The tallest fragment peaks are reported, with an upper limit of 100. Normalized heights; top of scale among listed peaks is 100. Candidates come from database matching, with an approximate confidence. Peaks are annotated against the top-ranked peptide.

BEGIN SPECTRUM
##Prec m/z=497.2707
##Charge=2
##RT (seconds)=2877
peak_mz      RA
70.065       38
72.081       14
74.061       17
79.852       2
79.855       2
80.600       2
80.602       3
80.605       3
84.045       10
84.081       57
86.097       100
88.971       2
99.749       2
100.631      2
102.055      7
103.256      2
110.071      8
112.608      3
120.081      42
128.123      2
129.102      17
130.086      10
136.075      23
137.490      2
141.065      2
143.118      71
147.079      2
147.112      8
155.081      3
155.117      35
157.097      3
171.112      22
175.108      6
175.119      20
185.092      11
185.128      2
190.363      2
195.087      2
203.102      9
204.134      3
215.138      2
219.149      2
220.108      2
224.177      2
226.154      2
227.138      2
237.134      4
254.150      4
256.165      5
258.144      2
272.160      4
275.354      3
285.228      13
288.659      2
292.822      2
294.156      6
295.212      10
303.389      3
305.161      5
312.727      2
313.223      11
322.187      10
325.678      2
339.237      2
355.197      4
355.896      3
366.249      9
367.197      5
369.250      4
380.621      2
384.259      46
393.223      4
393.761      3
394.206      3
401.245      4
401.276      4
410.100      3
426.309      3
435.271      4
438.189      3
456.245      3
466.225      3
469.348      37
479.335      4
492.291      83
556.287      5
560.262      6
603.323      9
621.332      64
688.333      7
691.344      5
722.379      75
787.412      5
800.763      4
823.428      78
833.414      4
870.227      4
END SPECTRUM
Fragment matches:
| m/z | ion |
|---|---|
| 175.119 | y(1) +R |
| 322.187 | y(2) +F |
| 435.271 | y(3) +I |
| 492.291 | y(4) +G |
| 621.332 | y(5) +E |
| 722.379 | y(6) +T |
| 823.428 | y(7) +T |
| 171.112 | b(2) +GL |
| 272.160 | b(3) +T |
| 305.161 | y(2)-NH3 |
| 603.323 | y(5)-H2O |
| 254.150 | b(3)-H2O |
| 355.197 | b(4)-H2O |
| 143.118 | a(2) |
| 175.108 | TT-CO internal |
| 185.092 | TT-H2O internal |
| 203.102 | TT internal |
| 215.138 | LT internal |
| 74.061 | immonium T |
| 84.045 | immonium E-H2O |
| 86.097 | immonium L/I |
| 102.055 | immonium E |
| 120.081 | immonium F |
What it could be:
1. GLTTEGIFR | 0.99
Modifications: none
Chemical formula: C44H72N12O14
Measured neutral mass: 992.527 Da
Probable second peptide in the scan: VHGVYFPGTYYGK (3+, m/z 496.58): y(1) 147.112, y(2) 204.134, b(2) 237.134, b(3) 294.156, y(3) 367.197, b(4) 393.223, b(5) 556.287

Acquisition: Sample species: Schistosoma mansoni. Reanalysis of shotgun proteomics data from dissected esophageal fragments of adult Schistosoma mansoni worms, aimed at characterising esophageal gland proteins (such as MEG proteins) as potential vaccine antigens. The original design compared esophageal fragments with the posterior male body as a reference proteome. Experimental condition: material: esophageal fragment of adult worm; time: adult, 45 days after mouse infection. enzyme=trypsin. For these measurements the instrument was Q Exactive HF.